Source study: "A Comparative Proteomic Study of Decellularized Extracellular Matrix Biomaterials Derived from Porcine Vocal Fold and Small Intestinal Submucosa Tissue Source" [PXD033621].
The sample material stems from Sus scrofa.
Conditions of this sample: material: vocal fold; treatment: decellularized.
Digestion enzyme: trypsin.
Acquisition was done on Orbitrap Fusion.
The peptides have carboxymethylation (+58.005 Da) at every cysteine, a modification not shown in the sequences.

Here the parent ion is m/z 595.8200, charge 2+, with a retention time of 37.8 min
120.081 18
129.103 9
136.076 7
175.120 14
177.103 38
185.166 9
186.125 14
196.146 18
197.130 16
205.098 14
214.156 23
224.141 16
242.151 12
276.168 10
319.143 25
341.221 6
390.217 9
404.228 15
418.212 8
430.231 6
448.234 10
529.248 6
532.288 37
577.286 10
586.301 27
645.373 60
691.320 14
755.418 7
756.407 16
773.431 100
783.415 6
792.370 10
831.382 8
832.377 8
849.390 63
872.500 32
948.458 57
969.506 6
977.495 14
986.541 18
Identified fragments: 773.431 y6+ | 645.373 y5+ | 177.103 a2+ | 532.288 y4+ | 872.500 y7+ | 319.143 b3+ | 214.156 int QL-CO | 986.541 y8+ | 120.081 immonium F | 756.407 y6-NH3+ | 404.228 y3+ | 175.120 y1+ | 205.098 b2+ | 242.151 int QL | 276.168 y2+ | 390.217 a4+ | 418.212 b4+ | 755.418 y6-H2O+ | 341.221 int VQL | 529.248 b5-NH3+
First choice: GFNVQLQQTR 99%
Modified residues: none
Bonds covered: 8 of 9
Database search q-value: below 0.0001
Precursor neutral mass: 1189.625 Da
Order not fixed by the main ion series: G1-F2